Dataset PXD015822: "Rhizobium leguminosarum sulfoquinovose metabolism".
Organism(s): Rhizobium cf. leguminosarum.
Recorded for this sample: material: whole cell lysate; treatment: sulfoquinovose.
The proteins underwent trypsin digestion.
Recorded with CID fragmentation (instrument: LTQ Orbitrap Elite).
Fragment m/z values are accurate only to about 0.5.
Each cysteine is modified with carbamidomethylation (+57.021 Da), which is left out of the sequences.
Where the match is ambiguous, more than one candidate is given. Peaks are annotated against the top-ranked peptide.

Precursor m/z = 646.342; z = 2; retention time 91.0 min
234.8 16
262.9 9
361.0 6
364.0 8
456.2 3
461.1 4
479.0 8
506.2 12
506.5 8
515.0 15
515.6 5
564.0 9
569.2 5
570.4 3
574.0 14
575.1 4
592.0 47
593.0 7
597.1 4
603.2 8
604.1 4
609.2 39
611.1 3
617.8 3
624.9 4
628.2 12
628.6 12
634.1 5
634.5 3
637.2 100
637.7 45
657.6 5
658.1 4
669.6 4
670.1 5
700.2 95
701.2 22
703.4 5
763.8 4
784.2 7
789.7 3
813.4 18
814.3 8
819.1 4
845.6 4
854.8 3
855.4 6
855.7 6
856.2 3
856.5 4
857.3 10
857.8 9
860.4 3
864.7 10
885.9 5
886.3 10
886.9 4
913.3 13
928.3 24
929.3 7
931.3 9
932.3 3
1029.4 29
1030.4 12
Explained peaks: 361.0 y3 | 603.2 y5 | 700.2 y6 | 813.4 y7 | 928.3 y8 | 1029.4 y9 | 515.0 y9(2+) | 262.9 b2 | 364.0 b3 | 479.0 b4 | 592.0 b5 | 931.3 b8 | 456.2 y4-18 | 506.2 y9-18(2+) | 461.1 b4-18 | 574.0 b5-18 | 913.3 b8-18 | 234.8 a2 | 564.0 a5 | 637.2 precursor-18(2+) | 575.1 b5-18 13C | 593.0 b5 13C | 604.1 y5 13C | 701.2 y6 13C | 814.3 y7 13C | 929.3 y8 13C | 932.3 b8 13C | 1030.4 y9 13C
First choice: DFTDLPEITLK
ID confidence: firm, 99%
Formula: C59H94N12O20
Calculated mass: 1290.6707 Da
Explained intensity: 65%
Bond coverage: 6 of 10
Order not shown by the fragments: D1-F2, E7-I8, T9-K11